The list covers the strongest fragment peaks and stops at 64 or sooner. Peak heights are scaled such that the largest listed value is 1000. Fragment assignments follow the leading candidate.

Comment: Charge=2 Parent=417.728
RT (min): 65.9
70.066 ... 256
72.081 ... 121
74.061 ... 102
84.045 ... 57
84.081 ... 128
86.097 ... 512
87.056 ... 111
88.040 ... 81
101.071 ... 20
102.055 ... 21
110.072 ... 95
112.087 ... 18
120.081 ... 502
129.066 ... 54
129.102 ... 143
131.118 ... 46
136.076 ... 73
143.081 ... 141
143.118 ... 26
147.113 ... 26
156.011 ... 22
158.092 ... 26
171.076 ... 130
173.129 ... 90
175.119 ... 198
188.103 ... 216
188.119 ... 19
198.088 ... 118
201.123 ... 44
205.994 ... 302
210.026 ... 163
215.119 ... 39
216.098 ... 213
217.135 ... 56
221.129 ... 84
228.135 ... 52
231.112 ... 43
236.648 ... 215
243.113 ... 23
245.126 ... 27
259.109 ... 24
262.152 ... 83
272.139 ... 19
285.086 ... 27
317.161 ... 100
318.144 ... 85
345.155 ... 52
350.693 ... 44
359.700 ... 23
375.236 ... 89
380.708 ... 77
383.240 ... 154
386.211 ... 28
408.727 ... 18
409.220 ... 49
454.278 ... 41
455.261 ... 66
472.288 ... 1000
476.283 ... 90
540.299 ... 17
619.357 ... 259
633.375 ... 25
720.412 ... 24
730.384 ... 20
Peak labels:
  175.119 y1 +R
  262.152 y2 +S
  375.236 y3 +L
  472.288 y4 +P
  236.648 y4^2+
  619.357 y5 +F
  216.098 b2 +NT
  158.092 y1-17
  245.126 y2-17
  454.278 y4-18
  455.261 y4-17
  228.135 y4-17^2+
  198.088 b2-18
  345.155 b3-18
  87.056 a1
  188.103 a2
  173.129 internal-LS-28
  201.123 internal-LS
  70.066 P immonium
  74.061 T immonium
  86.097 L/I immonium
  112.087 R-17 immonium
  120.081 F immonium
Ranking:
  NTFPLSR | very strong
Modifications: none
Intensity explained: 61%
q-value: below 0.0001
Precursor neutral mass: 833.441 Da
Residues whose order the peaks leave open: N1-T2

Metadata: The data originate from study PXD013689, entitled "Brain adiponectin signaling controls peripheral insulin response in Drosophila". Sampled organism(s): Drosophila melanogaster. Co-immunoprecipitation mass spectrometry was used to find endogenous interactors of the Drosophila adiponectin receptor (AdipoR). Myc-tagged AdipoR was pulled down with anti-Myc beads from larvae that express it ubiquitously. Wild-type larvae and larvae expressing an unrelated Myc-tagged seven-pass membrane protein (Smo-myc) served as negative controls, and co-expression with human adiponectin served as a positive control, each in triplicate. Anti-Myc µMACS immunoprecipitation from whole larval lysate, SDS elution, trypsin digestion, nanoLC-MS/MS on EASY-nLC 1000 with Q Exactive Plus; Mascot/Proline identification, spectral-count quantification with an edgeR negative-binomial test. Sample details: material: whole larvae lysate; extract: anti-Myc immunoprecipitation. Proteolysis: trypsin.